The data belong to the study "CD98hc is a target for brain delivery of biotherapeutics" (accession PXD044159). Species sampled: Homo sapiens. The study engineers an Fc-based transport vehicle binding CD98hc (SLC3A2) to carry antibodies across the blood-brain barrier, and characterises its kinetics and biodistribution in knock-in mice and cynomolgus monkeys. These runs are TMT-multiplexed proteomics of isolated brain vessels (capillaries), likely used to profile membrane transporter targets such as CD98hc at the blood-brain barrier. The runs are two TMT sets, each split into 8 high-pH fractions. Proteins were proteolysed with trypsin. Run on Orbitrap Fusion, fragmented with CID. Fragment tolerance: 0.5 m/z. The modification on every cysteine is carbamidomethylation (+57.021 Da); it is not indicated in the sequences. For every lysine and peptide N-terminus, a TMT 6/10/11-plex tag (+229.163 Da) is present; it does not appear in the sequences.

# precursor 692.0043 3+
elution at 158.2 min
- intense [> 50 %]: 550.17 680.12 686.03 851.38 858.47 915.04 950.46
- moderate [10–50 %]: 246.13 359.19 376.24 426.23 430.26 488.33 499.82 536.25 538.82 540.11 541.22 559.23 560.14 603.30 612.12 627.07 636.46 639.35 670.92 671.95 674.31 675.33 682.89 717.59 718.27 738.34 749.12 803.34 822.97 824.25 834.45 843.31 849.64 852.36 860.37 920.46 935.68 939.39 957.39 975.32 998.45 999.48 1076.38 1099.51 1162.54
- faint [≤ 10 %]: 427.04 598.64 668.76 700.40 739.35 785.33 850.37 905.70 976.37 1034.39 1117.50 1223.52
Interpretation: EMTFIFTDGEDEALAR
Conf.: 0.99
Other possibilities: n/a
Chemical formula: C88[13C]4H141N20[15N]O31S; Calculated monoisotopic mass: 2072.9928 Da; Precursor error: -0.8 ppm; Taxon: Homo sapiens; Order not shown by the fragments: E1-F4, A13-L14
Ion assignments: 915.04 [b14++]; 851.38 [b5]; 858.47 [y15++ or b13++]; 686.03 [precursor-H2O+++]; 950.46 [b15++]; 499.82 [b6++]; 559.23 [y5]; 803.34 [y7]; 674.31 [y6]; 998.45 [b6]; 538.82 [y10++]; 975.32 [y9]; 612.12 [y11++]; 636.46 [b9++]; 738.34 [b4]; 957.39 [y9-H2O]; 246.13 [y2]; 1076.38 [y10]; 822.97 [b12++]; 860.37 [y8]; 852.36 [b5 13C]; 1099.51 [b7]; 843.31 [y8-NH3]; 359.19 [y3 or b1]; 430.26 [y4]; 488.33 [y9++]; 675.33 [y6 13C]; 999.48 [b6 13C]; 560.14 [y5 13C]; 785.33 [y7-H2O]; 1223.52 [y11]; 668.76 [y12++]; 739.35 [b4 13C]; 976.37 [y9 13C]